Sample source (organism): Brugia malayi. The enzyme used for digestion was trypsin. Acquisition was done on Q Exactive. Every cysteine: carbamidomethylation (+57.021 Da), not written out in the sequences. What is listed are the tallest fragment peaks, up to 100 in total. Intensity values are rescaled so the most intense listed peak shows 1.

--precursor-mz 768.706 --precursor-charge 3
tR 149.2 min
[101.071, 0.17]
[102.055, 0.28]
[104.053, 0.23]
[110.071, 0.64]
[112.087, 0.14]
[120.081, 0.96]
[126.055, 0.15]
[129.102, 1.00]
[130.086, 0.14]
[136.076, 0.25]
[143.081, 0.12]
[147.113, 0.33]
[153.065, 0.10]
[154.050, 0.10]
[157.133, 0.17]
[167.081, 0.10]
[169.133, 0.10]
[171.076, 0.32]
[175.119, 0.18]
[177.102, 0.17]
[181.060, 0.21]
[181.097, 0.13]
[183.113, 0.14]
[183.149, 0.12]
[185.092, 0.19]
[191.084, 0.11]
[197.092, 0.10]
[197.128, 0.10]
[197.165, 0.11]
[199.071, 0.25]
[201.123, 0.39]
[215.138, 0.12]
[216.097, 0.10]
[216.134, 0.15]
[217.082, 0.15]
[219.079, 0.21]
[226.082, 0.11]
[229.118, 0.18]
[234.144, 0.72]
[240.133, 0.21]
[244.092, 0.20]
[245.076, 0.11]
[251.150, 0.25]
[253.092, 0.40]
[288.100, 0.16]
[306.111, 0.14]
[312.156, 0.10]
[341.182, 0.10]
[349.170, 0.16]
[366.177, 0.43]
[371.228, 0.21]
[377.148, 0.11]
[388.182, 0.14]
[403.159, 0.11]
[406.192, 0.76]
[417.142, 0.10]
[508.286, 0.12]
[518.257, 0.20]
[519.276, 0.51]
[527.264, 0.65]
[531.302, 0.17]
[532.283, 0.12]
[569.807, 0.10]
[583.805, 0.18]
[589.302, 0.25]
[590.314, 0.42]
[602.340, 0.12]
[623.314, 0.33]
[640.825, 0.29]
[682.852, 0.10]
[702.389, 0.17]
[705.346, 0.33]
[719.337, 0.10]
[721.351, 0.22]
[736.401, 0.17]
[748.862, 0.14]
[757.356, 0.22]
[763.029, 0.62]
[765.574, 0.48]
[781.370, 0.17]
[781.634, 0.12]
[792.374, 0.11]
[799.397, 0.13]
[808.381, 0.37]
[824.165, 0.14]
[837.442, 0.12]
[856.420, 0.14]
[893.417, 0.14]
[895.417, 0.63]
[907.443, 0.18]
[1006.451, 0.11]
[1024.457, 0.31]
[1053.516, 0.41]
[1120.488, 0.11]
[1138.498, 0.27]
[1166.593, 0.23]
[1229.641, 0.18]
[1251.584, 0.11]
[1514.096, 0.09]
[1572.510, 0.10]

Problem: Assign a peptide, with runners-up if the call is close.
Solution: KEIHDITTDLNESSMAIGDSK, 99%

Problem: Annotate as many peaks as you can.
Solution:
147.11	y1
234.14	y2
349.17	y3
406.19	y4
519.28	y5
590.31	y6
721.35	y7
808.38	y8
895.42	y9
1024.46	y10
1138.50	y11
1251.58	y12
371.23	b3
508.29	b4
623.31	b5
736.40	b6
837.44	b7
1053.52	b9
527.26	b9(2+)
1166.59	b10
583.81	b10(2+)
640.83	b11(2+)
705.35	b12(2+)
748.86	b13(2+)
792.37	b14(2+)
893.42	b16(2+)
129.10	y1-H2O
130.09	y1-NH3
216.13	y2-H2O
388.18	y4-H2O
1006.45	y10-H2O
1120.49	y11-H2O
240.13	b2-H2O
518.26	b9-H2O(2+)
763.03	parent-NH3(3+)
191.08	int SM-CO
197.13	int IT-H2O
199.07	int TD-H2O
201.12	int DI-CO
215.14	int IT
216.10	int NE-CO
217.08	int TD
219.08	int SM
226.08	int NE-H2O
229.12	int DI
244.09	int NE
251.15	int IH
253.09	int HD
288.10	int SSM-H2O
306.11	int SSM
366.18	int IHD
377.15	int SSMA
102.06	imm(E)
104.05	imm(M)
110.07	imm(H)